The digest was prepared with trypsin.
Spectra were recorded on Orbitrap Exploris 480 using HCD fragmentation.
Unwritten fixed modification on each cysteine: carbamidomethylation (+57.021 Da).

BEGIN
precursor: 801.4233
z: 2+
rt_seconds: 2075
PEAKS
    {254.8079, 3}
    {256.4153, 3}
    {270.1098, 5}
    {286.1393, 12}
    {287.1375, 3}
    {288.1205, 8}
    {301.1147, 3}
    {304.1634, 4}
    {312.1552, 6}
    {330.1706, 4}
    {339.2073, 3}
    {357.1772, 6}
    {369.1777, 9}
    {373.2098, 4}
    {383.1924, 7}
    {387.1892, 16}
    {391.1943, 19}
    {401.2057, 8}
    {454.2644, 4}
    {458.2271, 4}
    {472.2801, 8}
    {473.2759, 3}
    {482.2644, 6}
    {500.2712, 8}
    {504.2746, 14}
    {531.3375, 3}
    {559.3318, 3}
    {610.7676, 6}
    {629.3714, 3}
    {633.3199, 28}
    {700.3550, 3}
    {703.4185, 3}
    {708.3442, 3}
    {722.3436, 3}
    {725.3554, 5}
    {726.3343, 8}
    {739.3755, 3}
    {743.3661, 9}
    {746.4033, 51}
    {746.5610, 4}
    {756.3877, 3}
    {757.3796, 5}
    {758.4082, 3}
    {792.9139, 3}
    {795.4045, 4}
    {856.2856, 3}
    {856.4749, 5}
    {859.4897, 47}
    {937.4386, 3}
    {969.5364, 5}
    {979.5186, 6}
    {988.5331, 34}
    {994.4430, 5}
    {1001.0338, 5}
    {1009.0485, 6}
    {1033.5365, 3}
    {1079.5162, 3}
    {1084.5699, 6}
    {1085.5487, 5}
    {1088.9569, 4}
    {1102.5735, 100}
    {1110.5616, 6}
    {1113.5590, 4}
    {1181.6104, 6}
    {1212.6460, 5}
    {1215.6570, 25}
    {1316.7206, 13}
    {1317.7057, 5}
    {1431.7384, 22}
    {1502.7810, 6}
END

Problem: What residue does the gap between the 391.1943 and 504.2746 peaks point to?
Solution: For a gap of 113.0803, the match is leucine or isoleucine (L/I), with residue mass 113.0841.

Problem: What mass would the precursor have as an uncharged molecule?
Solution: Result 1600.832 Da; calc: (m/z − 1.00728) × 2.

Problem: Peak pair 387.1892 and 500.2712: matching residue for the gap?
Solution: The residue matching the gap of 113.0820 is leucine or isoleucine (L/I), residue mass 113.0841.

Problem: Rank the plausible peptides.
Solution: VADTLNEIIELSER (confidence 99%)

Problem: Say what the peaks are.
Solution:
y9: 1102.5735
y6: 746.4033
y7: 859.4897
y8: 988.5331
y5: 633.3199
y10: 1215.6570
y12: 1431.7384
y3: 391.1943
b4: 387.1892
y4: 504.2746
y11: 1316.7206
b3: 286.1393
b7: 743.3661
b4-H2O: 369.1777
b7-NH3: 726.3343
internal ADT: 288.1205
b5: 500.2712
a5: 472.2801
internal ADTL: 401.2057
y9-H2O: 1084.5699
internal LNE: 357.1772
y13: 1502.7810
b5-H2O: 482.2644
b7-H2O: 725.3554
y9-NH3: 1085.5487
b9: 969.5364
internal ADT-H2O: 270.1098
y2: 304.1634
internal TLNE: 458.2271
precursor-NH3++: 792.9139
y2-NH3: 287.1375

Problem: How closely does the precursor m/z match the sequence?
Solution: The calculated m/z is 801.4227, so the error is +0.8 ppm.

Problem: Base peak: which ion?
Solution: mz=1102.5735; ion=y9; description=the last 9 residues (NEIIELSER), charge 1+